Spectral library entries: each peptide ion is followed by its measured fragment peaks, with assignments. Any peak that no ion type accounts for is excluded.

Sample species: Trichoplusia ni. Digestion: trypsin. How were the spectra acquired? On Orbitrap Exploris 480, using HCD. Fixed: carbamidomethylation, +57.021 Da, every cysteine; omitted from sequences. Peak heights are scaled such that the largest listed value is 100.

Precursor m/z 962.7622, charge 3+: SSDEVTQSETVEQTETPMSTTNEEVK
BEGIN PEAKS
{129.102, 3} = y1-H2O
{147.076, 3} = a2
{147.113, 10} = y1
{185.092, 3} = int TT-H2O
{201.106, 12} = int PM-CO
{201.124, 5} = int VT
{203.103, 3} = int TT
{212.103, 5} = int TQ-H2O
{213.087, 4} = int ET-H2O
{229.100, 5} = int PM
{230.114, 3} = int TQ
{231.098, 10} = int ET
{240.098, 6} = int EQ-H2O
{245.077, 12} = int DE
{246.181, 6} = y2
{258.108, 4} = int EQ
{272.088, 7} = b3-H2O
{290.098, 13} = b3
{318.130, 4} = int SET
{332.110, 5} = int SDE
{332.144, 4} = int TET
{344.145, 6} = int DEV
{357.176, 6} = int VEQ
{373.137, 3} = int NEE
{391.147, 6} = a4
{401.131, 8} = b4-H2O
{419.141, 30} = b4
{446.188, 6} = int TQSE
{458.224, 3} = int EVTQ
{460.204, 3} = int QTET
{490.215, 10} = a5
{500.194, 5} = b5-H2O
{504.268, 4} = y4
{518.209, 16} = b5
{559.266, 7} = y10-H2O^2
{568.269, 30} = y10^2
{601.242, 6} = b6-H2O
{618.314, 3} = y5
{618.793, 5} = y11^2
{674.302, 5} = y12-H2O^2
{719.356, 9} = y6
{729.304, 5} = b7-H2O
{747.320, 6} = b7
{820.405, 12} = y7
{834.353, 6} = b8
{907.436, 38} = y8
{1038.479, 14} = y9
{1046.421, 4} = b10-H2O
{1064.439, 6} = b10
{1117.513, 8} = y10-H2O
{1135.530, 100} = y10
{1145.496, 9} = b11-H2O
{1163.512, 4} = b11
{1236.577, 23} = y11
{1347.614, 7} = y12-H2O
{1365.625, 12} = y12
{1448.669, 5} = y13-H2O
{1466.670, 11} = y13
{1705.766, 4} = y15-H2O
{1706.748, 4} = y15-NH3
{1723.759, 4} = y15
END PEAKS
Confidence: almost certain

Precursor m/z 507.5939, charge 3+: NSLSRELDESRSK
BEGIN PEAKS
{129.102, 100} = y1-H2O
{130.086, 20} = y1-NH3
{147.113, 30} = y1
{174.087, 7} = a2
{202.082, 4} = b2
{294.659, 2} = y5-H2O^2
{303.665, 2} = y5^2
{477.277, 4} = y4
{482.240, 4} = y8^2
{594.802, 3} = y10-H2O^2
{603.807, 19} = y10^2
{606.321, 5} = y5
{651.841, 3} = y11-NH3^2
{660.351, 18} = y11^2
{695.357, 3} = y12-NH3^2
{703.866, 11} = y12^2
{721.347, 4} = y6
END PEAKS
Confidence: almost certain

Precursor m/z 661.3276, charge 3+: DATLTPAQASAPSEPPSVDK
BEGIN PEAKS
{129.102, 18} = y1-H2O
{130.086, 9} = y1-NH3
{141.102, 5} = int PA-CO
{147.113, 20} = y1
{157.097, 5} = int PS-CO
{159.076, 32} = a2
{167.082, 5} = int PS-H2O
{169.097, 10} = int PA
{185.092, 10} = int PS
{187.071, 31} = b2
{187.144, 8} = int TL-CO
{197.129, 4} = int TL-H2O
{200.103, 7} = int AQ
{215.139, 5} = int TL
{260.123, 4} = a3
{262.139, 4} = y2
{270.108, 31} = b3-H2O
{282.144, 4} = int PPS
{288.119, 33} = b3
{296.124, 12} = int PSE-H2O
{297.156, 33} = int PAQ
{314.135, 7} = int PSE
{361.208, 4} = y3
{368.191, 16} = int PAQA
{381.213, 4} = int PPSV
{383.194, 15} = b4-H2O
{398.204, 6} = int TPAQ
{411.188, 4} = int PSEP
{455.228, 5} = int PAQAS
{469.237, 7} = y9-H2O^2
{474.258, 4} = a5
{478.240, 35} = y9^2
{484.239, 8} = b5-H2O
{496.240, 12} = int PPSVD
{502.251, 11} = b5
{545.294, 14} = y5
{624.337, 11} = y6-H2O
{642.346, 100} = y6
{740.866, 5} = y15^2
{771.391, 10} = y7
{780.397, 5} = b8-H2O
{782.383, 4} = y16-H2O^2
{858.417, 20} = y8
{937.462, 6} = y9-H2O
{938.471, 7} = y9-H2O 13C
{955.472, 75} = y9
{1026.518, 9} = y10
{1113.546, 9} = y11
{1184.581, 8} = y12
END PEAKS
Confidence: almost certain

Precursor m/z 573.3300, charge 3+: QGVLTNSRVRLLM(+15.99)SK
BEGIN PEAKS
{129.102, 17} = y1-H2O
{130.086, 8} = y1-NH3
{147.113, 8} = y1
{158.093, 3} = a2
{168.076, 6} = b2-H2O
{169.061, 4} = b2-NH3
{186.087, 8} = b2
{216.134, 2} = y2-H2O
{234.145, 4} = y2
{267.144, 2} = b3-H2O
{268.129, 3} = b3-NH3
{285.156, 5} = b3
{478.612, 2} = y12^3
{511.634, 1} = y13^3
{511.971, 2} = y13^3 13C
{530.645, 2} = y14^3
{567.326, 61} = p-H2O^3
{567.657, 100} = p-NH3^3
{578.353, 3} = y10-CH4SO^2
{601.839, 3} = y10-NH3^2
{610.351, 3} = y10^2
{628.875, 11} = y11-CH4SO^2
{651.872, 3} = y11-H2O^2
{652.361, 8} = y11-NH3^2
{660.879, 11} = y11^2
{685.415, 14} = y12-CH4SO^2
{708.904, 7} = y12-NH3^2
{717.417, 18} = y12^2
{734.411, 4} = b13-NH3^2
{746.428, 7} = y6-NH3
{763.460, 14} = y14-CH4SO^2
{766.951, 7} = y13^2
{777.929, 2} = b14-NH3^2
{786.441, 4} = b14^2
{795.461, 16} = y14^2
END PEAKS
Confidence: almost certain